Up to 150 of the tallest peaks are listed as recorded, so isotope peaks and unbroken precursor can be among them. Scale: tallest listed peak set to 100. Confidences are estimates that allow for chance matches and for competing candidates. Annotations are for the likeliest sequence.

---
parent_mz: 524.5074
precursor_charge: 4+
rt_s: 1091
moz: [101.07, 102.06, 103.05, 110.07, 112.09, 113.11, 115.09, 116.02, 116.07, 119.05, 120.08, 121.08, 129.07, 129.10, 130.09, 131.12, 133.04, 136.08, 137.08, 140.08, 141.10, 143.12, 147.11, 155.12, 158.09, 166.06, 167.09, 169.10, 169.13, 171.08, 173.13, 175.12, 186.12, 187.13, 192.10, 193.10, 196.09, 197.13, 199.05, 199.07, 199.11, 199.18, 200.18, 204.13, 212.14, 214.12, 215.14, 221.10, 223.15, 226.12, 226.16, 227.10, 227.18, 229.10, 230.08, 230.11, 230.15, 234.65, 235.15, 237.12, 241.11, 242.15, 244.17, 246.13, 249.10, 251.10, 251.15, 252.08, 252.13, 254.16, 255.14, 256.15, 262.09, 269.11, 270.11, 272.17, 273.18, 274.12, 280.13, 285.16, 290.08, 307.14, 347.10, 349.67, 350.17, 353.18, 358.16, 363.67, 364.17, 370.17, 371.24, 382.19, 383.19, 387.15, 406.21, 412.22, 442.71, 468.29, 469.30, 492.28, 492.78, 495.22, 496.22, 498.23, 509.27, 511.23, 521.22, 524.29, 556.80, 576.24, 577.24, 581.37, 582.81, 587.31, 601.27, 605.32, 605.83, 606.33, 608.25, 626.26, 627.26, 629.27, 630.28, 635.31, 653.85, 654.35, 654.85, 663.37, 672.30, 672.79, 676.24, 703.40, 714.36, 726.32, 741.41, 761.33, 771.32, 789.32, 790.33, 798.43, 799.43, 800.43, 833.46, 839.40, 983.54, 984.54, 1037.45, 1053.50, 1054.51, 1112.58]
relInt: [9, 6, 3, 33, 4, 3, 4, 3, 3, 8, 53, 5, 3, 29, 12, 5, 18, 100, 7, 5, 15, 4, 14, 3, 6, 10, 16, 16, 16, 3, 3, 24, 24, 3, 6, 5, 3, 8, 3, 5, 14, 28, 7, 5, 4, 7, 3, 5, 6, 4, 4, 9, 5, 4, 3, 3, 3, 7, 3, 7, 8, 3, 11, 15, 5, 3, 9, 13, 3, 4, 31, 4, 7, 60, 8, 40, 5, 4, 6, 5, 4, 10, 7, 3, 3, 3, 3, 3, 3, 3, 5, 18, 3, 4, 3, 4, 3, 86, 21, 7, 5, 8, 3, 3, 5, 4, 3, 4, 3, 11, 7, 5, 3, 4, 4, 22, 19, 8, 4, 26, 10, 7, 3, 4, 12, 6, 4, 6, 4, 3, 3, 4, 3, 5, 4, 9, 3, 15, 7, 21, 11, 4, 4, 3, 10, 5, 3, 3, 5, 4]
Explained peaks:
y1+ 175.12
y2+ 272.17
y3+ 371.24
y3++ 186.12
y4+ 468.29
y4++ 234.65
y5+ 581.37
y6+ 741.41
y7+ 798.43
y8+ 983.54
y8++ 492.28
y9+ 1112.58
y9++ 556.80
y10++ 605.32
y11++ 653.85
b2+ 269.11
b3+ 382.19
b4+ 511.23
b5+ 626.26
b6+ 789.32
y1-NH3+ 158.09
y2-H2O+ 254.16
y2-NH3+ 255.14
b5-H2O+ 608.25
b6-H2O+ 771.32
a2+ 241.11
a6+ 761.33
int PV-CO 169.13
int PV 197.13
int PE-CO 199.11
int HL-CO 223.15
int PE 227.10
int C[Carbamidomethyl]I-CO 246.13
int HL 251.15
int C[Carbamidomethyl]I 274.12
int LED 358.16
int PEK[Carbamidomethyl] 412.22
int HLED 495.22
int PPEK[Carbamidomethyl] 509.27
int LEDY 521.22
int PEK[Carbamidomethyl]GC[Carbamidomethyl] 629.27
int PPEK[Carbamidomethyl]GC[Carbamidomethyl] 726.32
immonium E 102.06
immonium H 110.07
immonium R-NH3 112.09
immonium C(cam) 133.04
immonium Y 136.08
immonium Y isotope 137.08
y4++ isotope 235.15
y2-NH3+ isotope 256.15
b2+ isotope 270.11
y2+ isotope 273.18
b3+ isotope 383.19
y4+ isotope 469.30
y8++ isotope 492.78
int HLED isotope 496.22
y10++ isotope 605.83
y10++ 2nd isotope 606.33
b5+ isotope 627.26
int PEK[Carbamidomethyl]GC[Carbamidomethyl] isotope 630.28
y11++ isotope 654.35
y11++ 2nd isotope 654.85
b6+ isotope 790.33
y7+ isotope 799.43
y8+ isotope 984.54
Assignment: MHLEDYPPEK[Carbamidomethyl]GC[Carbamidomethyl]IPVPR
Assignment confidence: high
Formula: C92H143N25O27S2 | Calculated monoisotopic mass: 2094.0027 Da | Precursor mass error: -1.0 ppm | Share of listed intensity explained: 62% | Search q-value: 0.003 | Taxon: Mus musculus | Observed mass: 2094.000 Da

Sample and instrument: Species: Mus musculus. The proteins underwent trypsin digestion. Note that the data were acquired on Q Exactive HF with HCD fragmentation.